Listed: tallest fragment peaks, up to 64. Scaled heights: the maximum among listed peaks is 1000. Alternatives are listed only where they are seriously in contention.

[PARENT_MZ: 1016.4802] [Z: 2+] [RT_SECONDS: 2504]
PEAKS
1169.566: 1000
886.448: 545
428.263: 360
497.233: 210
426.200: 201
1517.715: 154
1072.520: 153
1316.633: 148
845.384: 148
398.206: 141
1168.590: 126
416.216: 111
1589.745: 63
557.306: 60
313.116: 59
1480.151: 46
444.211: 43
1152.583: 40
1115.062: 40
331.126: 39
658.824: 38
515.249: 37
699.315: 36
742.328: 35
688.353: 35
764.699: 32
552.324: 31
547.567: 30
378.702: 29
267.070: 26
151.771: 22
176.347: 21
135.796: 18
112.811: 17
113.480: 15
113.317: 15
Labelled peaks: [(428.263, "y4"), (557.306, "y5"), (688.353, "y6"), (886.448, "y8"), (1072.520, "y10"), (1169.566, "y11"), (1316.633, "y12"), (658.824, "y12^2+"), (1517.715, "y14"), (331.126, "b4"), (444.211, "b5"), (515.249, "b6"), (313.116, "b4-18"), (426.200, "b5-18"), (497.233, "b6-18"), (845.384, "b9-18"), (416.216, "a5")]
Possible sequences: {"EGSGIASNFPGQ[Deamidated]PTMEPVGR": "99%"}
Mass error: +4.5 ppm
Share of listed intensity explained: 81%
Bond coverage: 10 of 19
Protein match: Protein FAM9A (FAM9A, Q8IZU1)
Protein positions: 30-49
Stretches of unproven order: E1-G4, S7-N8, G11-Q12, P13-T14, P17-R20

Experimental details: This one is from Homo sapiens. The protease here was trypsin. Fragmentation was done with HCD.